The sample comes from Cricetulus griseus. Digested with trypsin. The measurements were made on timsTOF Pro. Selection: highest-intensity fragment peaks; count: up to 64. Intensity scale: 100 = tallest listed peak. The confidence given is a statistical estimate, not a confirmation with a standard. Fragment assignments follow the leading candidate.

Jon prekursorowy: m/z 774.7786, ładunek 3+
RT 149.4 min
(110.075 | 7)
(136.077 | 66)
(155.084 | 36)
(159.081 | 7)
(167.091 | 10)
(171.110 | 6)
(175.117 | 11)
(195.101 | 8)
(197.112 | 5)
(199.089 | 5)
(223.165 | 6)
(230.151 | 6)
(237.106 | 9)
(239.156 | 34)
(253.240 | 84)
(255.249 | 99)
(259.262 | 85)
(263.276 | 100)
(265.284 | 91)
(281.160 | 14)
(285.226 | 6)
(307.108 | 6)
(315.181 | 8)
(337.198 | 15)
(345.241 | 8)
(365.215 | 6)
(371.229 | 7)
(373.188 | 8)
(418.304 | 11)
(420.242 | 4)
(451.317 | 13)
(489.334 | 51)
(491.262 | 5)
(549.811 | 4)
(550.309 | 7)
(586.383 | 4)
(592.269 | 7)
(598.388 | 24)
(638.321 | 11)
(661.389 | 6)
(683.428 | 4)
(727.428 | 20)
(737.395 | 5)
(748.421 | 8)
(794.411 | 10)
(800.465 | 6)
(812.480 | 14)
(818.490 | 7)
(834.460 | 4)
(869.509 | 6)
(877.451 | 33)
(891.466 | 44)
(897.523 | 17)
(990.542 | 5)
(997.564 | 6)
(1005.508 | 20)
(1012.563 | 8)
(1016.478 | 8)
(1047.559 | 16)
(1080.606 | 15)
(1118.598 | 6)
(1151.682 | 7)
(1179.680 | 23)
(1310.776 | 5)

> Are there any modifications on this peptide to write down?
Yes. The peptide carries the following: a TMTpro tag on the N-terminus and a TMTpro tag on K16.

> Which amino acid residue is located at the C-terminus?
Residue: lysine (K).

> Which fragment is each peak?
451.317 is y1+ +K[TMTpro], 598.388 is y2+ +F, 727.428 is y3+ +E, 897.523 is y5+ +GL, 1012.563 is y6+ +D, 418.304 is b1+ +[TMTpro]-L, 489.334 is b2+ +A, 586.383 is b3+ +P, 683.428 is b4+ +P, 812.480 is b5+ +E, 869.509 is b6+ +G, 997.564 is b7+ +Q, 1310.776 is b10+ +TVL, 1080.606 is b8-H2O+, 1179.680 is b9-H2O+

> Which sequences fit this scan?
[TMTpro]-LAPPEGQTVLDGLEFK[TMTpro] (0.99)